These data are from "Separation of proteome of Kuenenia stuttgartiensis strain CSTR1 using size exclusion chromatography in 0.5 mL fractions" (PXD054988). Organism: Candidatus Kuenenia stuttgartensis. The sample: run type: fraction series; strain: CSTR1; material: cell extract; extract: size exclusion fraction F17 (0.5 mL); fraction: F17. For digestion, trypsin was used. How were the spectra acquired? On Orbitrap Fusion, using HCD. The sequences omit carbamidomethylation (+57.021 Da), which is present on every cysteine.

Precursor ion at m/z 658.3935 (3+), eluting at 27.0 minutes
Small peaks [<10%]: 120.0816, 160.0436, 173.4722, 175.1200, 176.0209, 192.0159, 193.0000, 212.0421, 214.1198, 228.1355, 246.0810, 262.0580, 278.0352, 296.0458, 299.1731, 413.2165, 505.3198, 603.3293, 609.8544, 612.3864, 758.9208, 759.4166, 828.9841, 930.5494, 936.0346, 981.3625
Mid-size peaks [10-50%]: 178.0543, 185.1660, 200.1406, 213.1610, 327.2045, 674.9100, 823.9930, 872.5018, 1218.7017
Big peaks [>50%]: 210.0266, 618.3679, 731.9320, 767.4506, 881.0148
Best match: LVNLANIPELQRPVIQR (secure)
Elemental formula: C88H153N27O24
Calculated mass: 1972.1582 Da
Share of listed intensity explained: 70%
Bonds covered: 10 of 16
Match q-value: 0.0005
Observed mass: 1972.159 Da
Explained peaks: 175.1200: y1 | 185.1660: a2 | 200.1406: internal NL-CO | 213.1610: b2 | 214.1198: internal VN | 228.1355: internal NL | 299.1731: internal NLA | 327.2045: b3 | 413.2165: internal NLAN | 505.3198: y8++ | 609.8544: y10-NH3++ | 612.3864: y5 | 618.3679: y10++ | 674.9100: y11++ | 731.9320: y12++ | 767.4506: y13++ | 823.9930: y14++ | 872.5018: y15-NH3++ | 881.0148: y15++ | 930.5494: y16++ | 1218.7017: y10-NH3